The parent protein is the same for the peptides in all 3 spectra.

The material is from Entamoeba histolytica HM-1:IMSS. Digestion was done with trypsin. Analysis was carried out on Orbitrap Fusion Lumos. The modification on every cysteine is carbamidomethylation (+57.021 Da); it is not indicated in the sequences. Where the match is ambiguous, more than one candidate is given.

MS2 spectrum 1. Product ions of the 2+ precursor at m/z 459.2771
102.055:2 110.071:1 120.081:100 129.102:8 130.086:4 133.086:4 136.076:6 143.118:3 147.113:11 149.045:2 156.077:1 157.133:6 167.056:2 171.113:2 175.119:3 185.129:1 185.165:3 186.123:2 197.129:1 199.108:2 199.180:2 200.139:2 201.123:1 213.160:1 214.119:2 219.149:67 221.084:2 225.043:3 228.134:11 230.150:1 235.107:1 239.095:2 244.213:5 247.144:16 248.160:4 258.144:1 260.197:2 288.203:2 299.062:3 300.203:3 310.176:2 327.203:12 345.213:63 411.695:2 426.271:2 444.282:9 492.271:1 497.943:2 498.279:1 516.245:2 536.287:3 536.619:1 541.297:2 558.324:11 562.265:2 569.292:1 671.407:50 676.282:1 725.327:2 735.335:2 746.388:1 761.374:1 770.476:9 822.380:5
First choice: FVINVPTK, near certain, 99%
Fragment annotation:
m/z 120.081: immonium F
m/z 129.102: y1-H2O
m/z 130.086: y1-NH3
m/z 147.113: y1
m/z 171.113: internal PT-CO
m/z 185.165: internal VI-CO
m/z 186.123: internal NV-CO
m/z 197.129: internal VP
m/z 199.108: internal PT
m/z 200.139: internal IN-CO
m/z 213.160: internal VI
m/z 214.119: internal NV
m/z 219.149: a2
m/z 228.134: internal IN
m/z 230.150: y2-H2O
m/z 247.144: b2
m/z 248.160: y2
m/z 327.203: y3-H2O
m/z 345.213: y3
m/z 426.271: y4-H2O
m/z 444.282: y4
m/z 541.297: y5-NH3
m/z 558.324: y5
m/z 671.407: y6
m/z 770.476: y7

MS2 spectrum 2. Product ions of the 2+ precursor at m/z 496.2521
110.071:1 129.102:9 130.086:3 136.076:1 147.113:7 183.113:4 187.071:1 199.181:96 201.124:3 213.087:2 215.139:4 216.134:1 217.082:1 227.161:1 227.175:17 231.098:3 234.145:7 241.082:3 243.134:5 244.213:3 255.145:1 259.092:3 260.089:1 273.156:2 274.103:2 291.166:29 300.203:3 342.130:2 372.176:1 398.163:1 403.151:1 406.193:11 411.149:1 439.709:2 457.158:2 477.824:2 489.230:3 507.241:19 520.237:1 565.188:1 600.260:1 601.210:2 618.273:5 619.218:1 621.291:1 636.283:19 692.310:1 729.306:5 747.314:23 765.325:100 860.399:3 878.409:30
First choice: IIEETDGSK, near certain, 99%
Fragment annotation:
m/z 129.102: y1-H2O
m/z 130.086: y1-NH3
m/z 147.113: y1
m/z 199.181: a2
m/z 213.087: internal ET-H2O
m/z 215.139: internal IE-CO
m/z 216.134: y2-H2O
m/z 217.082: internal TD
m/z 227.175: b2
m/z 231.098: internal ET
m/z 234.145: y2
m/z 241.082: internal EE-H2O
m/z 243.134: internal IE
m/z 259.092: internal EE
m/z 260.089: internal DGS
m/z 273.156: y3-H2O
m/z 274.103: internal TDG
m/z 291.166: y3
m/z 372.176: internal IEE
m/z 406.193: y4
m/z 439.709: y8 2+
m/z 489.230: y5-H2O
m/z 507.241: y5
m/z 618.273: y6-H2O
m/z 636.283: y6
m/z 747.314: y7-H2O
m/z 765.325: y7
m/z 860.399: y8-H2O
m/z 878.409: y8

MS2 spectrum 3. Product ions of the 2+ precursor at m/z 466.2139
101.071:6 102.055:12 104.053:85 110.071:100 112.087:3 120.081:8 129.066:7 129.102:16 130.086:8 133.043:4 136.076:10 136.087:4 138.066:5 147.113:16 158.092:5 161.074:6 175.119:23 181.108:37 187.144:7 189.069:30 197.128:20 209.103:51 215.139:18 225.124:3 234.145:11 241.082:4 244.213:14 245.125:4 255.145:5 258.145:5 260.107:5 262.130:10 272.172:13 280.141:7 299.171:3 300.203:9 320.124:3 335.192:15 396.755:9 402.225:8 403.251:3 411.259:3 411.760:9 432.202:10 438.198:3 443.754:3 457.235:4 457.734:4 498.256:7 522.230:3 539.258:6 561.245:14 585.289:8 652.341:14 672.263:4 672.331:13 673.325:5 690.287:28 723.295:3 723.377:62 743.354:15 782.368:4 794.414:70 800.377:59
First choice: MGASSYTSK, near certain, 99%
Fragment annotation:
m/z 104.053: immonium M
m/z 129.102: y1-H2O
m/z 130.086: y1-NH3
m/z 136.076: immonium Y
m/z 147.113: y1
m/z 161.074: a2
m/z 189.069: b2
m/z 234.145: y2
m/z 260.107: b3
m/z 335.192: y3
m/z 498.256: y4
m/z 585.289: y5
m/z 743.354: y7
m/z 782.368: y8-H2O
m/z 800.377: y8

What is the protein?
Flavin reductase like domain-containing protein (EHI_198610, C4LWQ7).

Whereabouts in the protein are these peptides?
MGASSYTSK (53-61), FVINVPTK (69-76), IIEETDGSK (130-138).

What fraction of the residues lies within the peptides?
Of the 186 residues in the protein, the peptides cover 26, or 14%.